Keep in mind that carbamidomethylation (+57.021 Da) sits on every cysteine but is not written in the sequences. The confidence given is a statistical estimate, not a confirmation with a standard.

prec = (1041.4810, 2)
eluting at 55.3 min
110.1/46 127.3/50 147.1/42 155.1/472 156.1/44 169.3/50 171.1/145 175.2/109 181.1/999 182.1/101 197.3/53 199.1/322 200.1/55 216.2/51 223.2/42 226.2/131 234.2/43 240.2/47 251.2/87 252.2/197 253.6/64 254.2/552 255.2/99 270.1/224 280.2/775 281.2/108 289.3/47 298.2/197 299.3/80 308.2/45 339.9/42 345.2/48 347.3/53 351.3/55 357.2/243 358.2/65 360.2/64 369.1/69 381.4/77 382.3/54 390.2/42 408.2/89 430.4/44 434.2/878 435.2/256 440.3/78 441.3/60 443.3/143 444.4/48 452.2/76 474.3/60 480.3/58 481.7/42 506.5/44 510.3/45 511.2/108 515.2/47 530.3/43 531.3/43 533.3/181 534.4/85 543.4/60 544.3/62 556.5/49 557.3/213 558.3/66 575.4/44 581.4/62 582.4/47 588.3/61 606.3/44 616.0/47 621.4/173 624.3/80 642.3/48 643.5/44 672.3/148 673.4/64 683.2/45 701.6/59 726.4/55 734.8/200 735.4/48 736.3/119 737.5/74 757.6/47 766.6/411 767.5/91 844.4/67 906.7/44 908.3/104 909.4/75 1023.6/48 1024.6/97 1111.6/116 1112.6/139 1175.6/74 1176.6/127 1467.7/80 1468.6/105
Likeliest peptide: [+26.0157]-AGVPTVPGSDGPLGDDM[+15.9949]NANR
Estimated confidence: 90%
Monoisotopic mass: 2080.9484 Da
Explained intensity: 34%
Bond coverage: 13 of 20
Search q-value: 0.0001
Precursor neutral mass: 2080.947 Da
Fragment annotation: 127.3 a2 | 155.1 b2 | 175.2 y1 | 226.2 a3 | 254.2 b3 | 289.3 y2 | 351.3 b4 | 360.2 y3 | 434.2 b5-H2O | 435.2 b5-H2O isotope | 452.2 b5 | 474.3 y4 | 533.3 b6-H2O | 534.4 b6-H2O isotope | 588.3 y11 2+ | 621.4 y5 | 736.3 y6 | 737.5 y6 isotope | 766.6 y15 2+ | 908.3 y8 | 909.4 y8 isotope | 1175.6 y11

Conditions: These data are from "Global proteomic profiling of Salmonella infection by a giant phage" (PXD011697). Cleaved with trypsin. MS used: Orbitrap Fusion Lumos. Fragment m/z values are accurate only to about 0.5.